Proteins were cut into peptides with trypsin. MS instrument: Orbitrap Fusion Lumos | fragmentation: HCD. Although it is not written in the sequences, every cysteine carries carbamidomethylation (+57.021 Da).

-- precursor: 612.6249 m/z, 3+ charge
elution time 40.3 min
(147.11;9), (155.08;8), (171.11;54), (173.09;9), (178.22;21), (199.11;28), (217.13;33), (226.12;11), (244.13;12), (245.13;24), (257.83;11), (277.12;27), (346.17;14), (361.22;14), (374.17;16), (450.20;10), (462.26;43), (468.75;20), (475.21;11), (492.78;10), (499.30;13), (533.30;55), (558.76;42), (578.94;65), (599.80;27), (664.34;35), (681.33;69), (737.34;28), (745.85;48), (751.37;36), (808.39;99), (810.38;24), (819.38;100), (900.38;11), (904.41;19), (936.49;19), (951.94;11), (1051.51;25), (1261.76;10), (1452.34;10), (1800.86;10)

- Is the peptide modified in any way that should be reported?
  No reportable modification.

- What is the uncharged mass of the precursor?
  The m/z less the proton mass (1.00728), all multiplied by 3, is 1834.853 Da.

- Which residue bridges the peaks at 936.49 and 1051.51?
  Taking the difference yields 115.02, in agreement with aspartate (D), residue mass 115.03.

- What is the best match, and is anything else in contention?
  TPFEYFDKGSMATVSR (prob. 99%)

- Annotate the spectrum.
  m/z 361.22: y3
m/z 462.26: y4
m/z 533.30: y5
m/z 664.34: y6
m/z 751.37: y7
m/z 808.39: y8
m/z 936.49: y9
m/z 468.75: y9²⁺
m/z 1051.51: y10
m/z 599.80: y11²⁺
m/z 681.33: y12²⁺
m/z 745.85: y13²⁺
m/z 819.38: y14²⁺
m/z 578.94: y15³⁺
m/z 199.11: b2
m/z 346.17: b3
m/z 475.21: b4
m/z 900.38: b7
m/z 245.13: y2-NH3
m/z 737.34: y13-NH3²⁺
m/z 810.38: y14-H2O²⁺
m/z 171.11: a2
m/z 155.08: AT-H2O internal
m/z 173.09: AT internal
m/z 244.13: DK internal
m/z 277.12: FE internal
m/z 374.17: PFE internal